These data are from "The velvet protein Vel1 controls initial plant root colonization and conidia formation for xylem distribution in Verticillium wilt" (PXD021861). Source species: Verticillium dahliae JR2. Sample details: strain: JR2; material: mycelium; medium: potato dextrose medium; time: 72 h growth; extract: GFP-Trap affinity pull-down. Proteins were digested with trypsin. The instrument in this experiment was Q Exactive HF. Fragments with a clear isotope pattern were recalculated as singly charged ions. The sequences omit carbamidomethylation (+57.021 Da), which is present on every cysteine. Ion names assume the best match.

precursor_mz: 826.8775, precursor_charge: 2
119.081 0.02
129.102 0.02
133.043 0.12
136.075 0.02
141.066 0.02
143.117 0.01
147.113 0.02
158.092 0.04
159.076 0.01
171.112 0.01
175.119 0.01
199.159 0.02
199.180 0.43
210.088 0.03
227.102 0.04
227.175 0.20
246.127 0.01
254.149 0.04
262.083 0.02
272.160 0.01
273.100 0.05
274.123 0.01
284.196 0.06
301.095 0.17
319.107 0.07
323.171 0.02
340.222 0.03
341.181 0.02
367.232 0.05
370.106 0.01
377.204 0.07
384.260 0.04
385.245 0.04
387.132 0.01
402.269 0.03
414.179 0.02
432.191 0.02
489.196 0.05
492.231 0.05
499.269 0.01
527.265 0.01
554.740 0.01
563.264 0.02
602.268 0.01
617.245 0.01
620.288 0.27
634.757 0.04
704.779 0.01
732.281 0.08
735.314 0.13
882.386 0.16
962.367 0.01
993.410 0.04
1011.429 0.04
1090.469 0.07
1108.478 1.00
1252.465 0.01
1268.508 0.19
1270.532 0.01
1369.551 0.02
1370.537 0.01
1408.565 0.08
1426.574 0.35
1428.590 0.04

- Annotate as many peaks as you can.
  y1-H2O (129.102), Imm-C(cam) (133.043), int GT-H2O (141.066), int IG-CO (143.117), y1 (147.113), int GT (159.076), int IG (171.112), a2 (199.180), int PE (227.102), b2 (227.175), int IGT-H2O (254.149), int TC (262.083), int IGT (272.160), b3 (284.196), int GTC-H2O (301.095), int GTC (319.107), b4-H2O (367.232), y3 (377.204), b4 (385.245), int CPE (387.132), int IGTC (432.191), int PEFD (489.196), y4 (492.231), b5-H2O (527.265), y10 2+ (554.740), y5 (563.264), y6-H2O (602.268), y6 (620.288), y11 2+ (634.757), y13-H2O 2+ (704.779), y7 (735.314), y8 (882.386), y9-H2O (993.410), y9 (1011.429), b10 (1090.469), y10 (1108.478), y11 (1268.508), y12 (1369.551), y13-H2O (1408.565), y13 (1426.574)

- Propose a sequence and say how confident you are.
  LIGTCPEFDGADTEK (confidence 99%)

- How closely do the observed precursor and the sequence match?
  The mass error is +0.3 ppm, as the calculated m/z is 826.8773.

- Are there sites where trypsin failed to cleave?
  None.

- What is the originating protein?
  Succinate-semialdehyde dehydrogenase (BJF96_g823, A0AA45AR56), residues 82 to 96; number of other genes with the same peptide: 1.